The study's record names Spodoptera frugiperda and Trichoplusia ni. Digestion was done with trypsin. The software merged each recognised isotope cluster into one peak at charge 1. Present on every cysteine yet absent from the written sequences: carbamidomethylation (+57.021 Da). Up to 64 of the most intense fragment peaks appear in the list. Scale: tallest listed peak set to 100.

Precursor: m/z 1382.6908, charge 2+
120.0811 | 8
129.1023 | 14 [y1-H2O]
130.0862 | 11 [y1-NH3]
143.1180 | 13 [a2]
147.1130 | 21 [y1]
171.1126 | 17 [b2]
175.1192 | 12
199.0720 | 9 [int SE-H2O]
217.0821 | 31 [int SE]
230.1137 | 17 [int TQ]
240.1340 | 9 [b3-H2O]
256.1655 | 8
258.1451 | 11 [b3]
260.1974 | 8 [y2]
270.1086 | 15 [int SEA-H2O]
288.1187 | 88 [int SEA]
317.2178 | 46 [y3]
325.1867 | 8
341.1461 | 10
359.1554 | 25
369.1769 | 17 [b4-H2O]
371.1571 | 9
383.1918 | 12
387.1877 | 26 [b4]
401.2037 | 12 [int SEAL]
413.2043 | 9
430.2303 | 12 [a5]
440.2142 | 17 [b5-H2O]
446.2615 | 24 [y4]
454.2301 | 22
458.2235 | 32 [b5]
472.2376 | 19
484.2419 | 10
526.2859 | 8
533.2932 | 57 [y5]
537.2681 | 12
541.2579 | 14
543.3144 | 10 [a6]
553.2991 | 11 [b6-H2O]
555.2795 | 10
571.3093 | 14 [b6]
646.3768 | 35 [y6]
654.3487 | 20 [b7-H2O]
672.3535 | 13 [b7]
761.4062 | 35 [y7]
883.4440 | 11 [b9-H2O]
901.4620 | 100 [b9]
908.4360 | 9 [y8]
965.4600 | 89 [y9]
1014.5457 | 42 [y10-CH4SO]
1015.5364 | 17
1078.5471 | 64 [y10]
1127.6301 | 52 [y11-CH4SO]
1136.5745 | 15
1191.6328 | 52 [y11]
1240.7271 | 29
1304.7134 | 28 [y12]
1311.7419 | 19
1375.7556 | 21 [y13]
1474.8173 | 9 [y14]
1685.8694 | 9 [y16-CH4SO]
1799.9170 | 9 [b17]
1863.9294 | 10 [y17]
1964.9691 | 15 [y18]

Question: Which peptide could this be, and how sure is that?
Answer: AVSEALTQTNCDVALLLGM[Oxidation]DLSEGLK [very strong, 99%]

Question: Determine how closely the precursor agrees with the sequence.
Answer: Error 0.0 ppm vs. calculated m/z 1382.6908.

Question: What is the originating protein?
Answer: SFRICE_018827 (SFRICE_018827, A0A2H1WSM4, Spodoptera frugiperda), residues 69 to 94; number of other genes with the same peptide: 2.